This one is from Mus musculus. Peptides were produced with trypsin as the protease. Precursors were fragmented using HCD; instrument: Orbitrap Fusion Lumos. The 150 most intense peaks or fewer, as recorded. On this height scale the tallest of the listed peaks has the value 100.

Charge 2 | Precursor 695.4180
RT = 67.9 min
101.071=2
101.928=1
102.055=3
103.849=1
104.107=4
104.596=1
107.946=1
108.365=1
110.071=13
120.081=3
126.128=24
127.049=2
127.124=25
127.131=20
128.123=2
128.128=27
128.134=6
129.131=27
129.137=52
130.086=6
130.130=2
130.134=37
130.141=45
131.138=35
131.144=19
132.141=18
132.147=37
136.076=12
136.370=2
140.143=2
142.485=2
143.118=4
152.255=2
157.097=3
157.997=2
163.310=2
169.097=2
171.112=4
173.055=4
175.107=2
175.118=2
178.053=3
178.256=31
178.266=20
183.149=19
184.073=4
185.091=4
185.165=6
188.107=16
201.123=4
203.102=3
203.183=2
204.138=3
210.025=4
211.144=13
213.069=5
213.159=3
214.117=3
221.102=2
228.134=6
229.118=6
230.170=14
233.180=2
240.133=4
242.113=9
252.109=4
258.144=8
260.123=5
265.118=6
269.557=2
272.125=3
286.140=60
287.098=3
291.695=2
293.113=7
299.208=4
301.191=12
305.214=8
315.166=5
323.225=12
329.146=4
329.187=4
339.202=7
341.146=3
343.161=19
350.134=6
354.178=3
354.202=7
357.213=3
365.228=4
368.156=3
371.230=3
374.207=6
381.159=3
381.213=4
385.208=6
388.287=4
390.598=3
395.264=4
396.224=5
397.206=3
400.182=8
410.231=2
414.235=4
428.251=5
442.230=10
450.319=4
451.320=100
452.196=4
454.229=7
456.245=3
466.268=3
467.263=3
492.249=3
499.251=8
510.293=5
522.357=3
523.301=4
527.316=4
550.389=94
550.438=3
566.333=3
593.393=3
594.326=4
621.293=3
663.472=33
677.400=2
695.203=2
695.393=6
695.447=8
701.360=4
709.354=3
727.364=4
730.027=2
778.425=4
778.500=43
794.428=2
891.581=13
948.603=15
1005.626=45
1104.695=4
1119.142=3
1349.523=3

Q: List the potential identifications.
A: GDLVGGLDIVK(tmtpro), probability 99%

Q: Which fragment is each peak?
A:
reporter	126.128
reporter	127.124
reporter	127.131
reporter	128.123
reporter	128.128
reporter	128.134
reporter	129.131
reporter	129.137
reporter	130.130
reporter	130.134
reporter	130.141
reporter	131.138
reporter	131.144
reporter	132.141
reporter	132.147
GL-CO internal	143.118
VG internal	157.097
GL internal	171.112
b2	173.055
LV-CO internal	185.165
DL-CO internal	201.123
LV internal	213.159
VGG internal	214.117
GGL internal	228.134
DL internal	229.118
a3	258.144
b3	286.140
whole tag	305.214
GGLD internal	343.161
a4	357.213
b4	385.208
a5	414.235
b5	442.230
y1	451.320
b6	499.251
y2	550.389
b7-H2O	594.326
y3	663.472
b8-H2O	709.354
b8	727.364
y4	778.500
y5	891.581
y6	948.603
y7	1005.626
y8	1104.695

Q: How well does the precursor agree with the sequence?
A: Theory gives m/z 695.4173; the error is then +1.1 ppm.

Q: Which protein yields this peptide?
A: Glutaredoxin-3 (Glrx3, Q9CQM9), residues 311 to 321.

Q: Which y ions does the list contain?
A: y1, y2, y3, y4, y5, y6, y7 and y8.

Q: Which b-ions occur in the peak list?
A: b2, b3, b4, b5, b6 and b8.